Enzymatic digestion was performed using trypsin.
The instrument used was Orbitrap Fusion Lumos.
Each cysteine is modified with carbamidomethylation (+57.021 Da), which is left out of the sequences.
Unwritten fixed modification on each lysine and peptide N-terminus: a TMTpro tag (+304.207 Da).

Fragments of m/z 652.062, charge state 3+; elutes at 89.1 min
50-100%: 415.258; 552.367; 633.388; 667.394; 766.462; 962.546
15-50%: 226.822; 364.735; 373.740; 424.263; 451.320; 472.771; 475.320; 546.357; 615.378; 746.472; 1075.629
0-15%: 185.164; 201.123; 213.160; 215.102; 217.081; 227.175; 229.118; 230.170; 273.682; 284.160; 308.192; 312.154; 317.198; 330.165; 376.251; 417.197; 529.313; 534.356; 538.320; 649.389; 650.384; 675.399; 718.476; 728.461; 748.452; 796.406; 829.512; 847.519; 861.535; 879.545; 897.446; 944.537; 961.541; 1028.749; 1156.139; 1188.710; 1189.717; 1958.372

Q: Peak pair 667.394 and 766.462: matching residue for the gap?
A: gap=99.068; residue=valine (V); residue mass=99.068

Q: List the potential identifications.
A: AVASLTDLLVDTK [0.99]

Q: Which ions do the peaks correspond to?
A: internal LV-CO (185.164); internal SL (201.123); internal LV (213.160); internal VD (215.102); internal TD (217.081); internal LL (227.175); internal DL (229.118); internal LTD-H2O (312.154); internal LTD (330.165); b1 (376.251); internal SLTD (417.197); y1 (451.320); b2 (475.320); y2-H2O (534.356); b3 (546.357); y2 (552.367); b4-H2O (615.378); b4 (633.388); y3-H2O (649.389); y3 (667.394); a5 (718.476); b5-H2O (728.461); b5 (746.472); y4-H2O (748.452); y4 (766.462); b6-H2O (829.512); b6 (847.519); y5-H2O (861.535); y5 (879.545); b7-H2O (944.537); b7 (962.546); b8 (1075.629); b9 (1188.710); b9 iso1 (1189.717)

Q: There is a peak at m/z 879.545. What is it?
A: The ion y5 gives the peak at m/z 879.545; it corresponds to the last 5 residues (LVDTK), charge 1+.

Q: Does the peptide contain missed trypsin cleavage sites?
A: No.

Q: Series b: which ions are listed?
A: b1, b2, b3, b4, b5, b6, b7, b8 and b9.

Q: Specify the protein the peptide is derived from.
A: Component of the Tol biopolymer transport system (Bd2053, Q6MLF8), residues 853 to 865.